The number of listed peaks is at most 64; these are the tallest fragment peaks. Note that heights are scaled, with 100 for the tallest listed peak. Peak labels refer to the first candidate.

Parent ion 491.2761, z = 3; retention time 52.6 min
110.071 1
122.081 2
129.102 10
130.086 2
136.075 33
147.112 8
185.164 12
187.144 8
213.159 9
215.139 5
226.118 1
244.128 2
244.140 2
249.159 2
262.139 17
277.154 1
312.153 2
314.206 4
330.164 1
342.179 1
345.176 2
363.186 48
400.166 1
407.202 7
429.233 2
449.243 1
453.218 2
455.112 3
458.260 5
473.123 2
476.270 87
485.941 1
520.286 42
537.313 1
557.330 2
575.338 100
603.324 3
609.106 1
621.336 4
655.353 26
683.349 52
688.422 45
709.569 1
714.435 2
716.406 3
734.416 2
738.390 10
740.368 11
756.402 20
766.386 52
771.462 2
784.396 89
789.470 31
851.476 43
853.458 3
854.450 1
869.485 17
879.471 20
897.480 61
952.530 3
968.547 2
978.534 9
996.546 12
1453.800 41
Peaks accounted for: 575.338 y5, 784.396 b6, 476.270 y4, 897.480 b7, 766.386 b6-H2O, 683.349 b5, 363.186 y3, 688.422 y6, 520.286 b4, 136.075 imm(Y), 789.470 y7, 655.353 a5, 756.402 a6, 879.471 b7-H2O, 262.139 y2, 869.485 a7, 996.546 b8, 185.164 internal-LV-CO, 129.102 y1-H2O, 213.159 internal-LV, 978.534 b8-H2O, 147.112 y1, 187.144 internal-TL-CO, 407.202 b3, 215.139 internal-TL, 458.260 y4-H2O, 314.206 internal-TLV, 952.530 y8, 345.176 y3-H2O, 130.086 y1-NH3, 771.462 y7-H2O, 249.159 internal-YL-CO, 244.140 b2, 557.330 y5-H2O, 429.233 internal-VITD, 968.547 a8, 312.153 internal-ITD-H2O, 244.128 y2-H2O, 330.164 internal-ITD, 449.243 b7++, 342.179 b5++, 277.154 internal-YL
Peptide: SRYLYTLVITDK, 99%
Precursor mass error: -1.2 ppm
Matched intensity: 86%
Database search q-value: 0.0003
Taxon: Bos taurus
Neutral mass: 1470.806 Da
Order not fixed by the main ion series: S1-R2

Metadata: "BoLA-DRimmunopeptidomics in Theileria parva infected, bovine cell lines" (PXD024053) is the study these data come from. Derived from Bos taurus. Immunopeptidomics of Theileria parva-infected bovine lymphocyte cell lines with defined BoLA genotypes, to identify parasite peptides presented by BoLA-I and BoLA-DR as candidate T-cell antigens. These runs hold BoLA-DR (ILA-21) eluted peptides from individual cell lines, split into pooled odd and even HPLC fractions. There was no protease digestion in this experiment.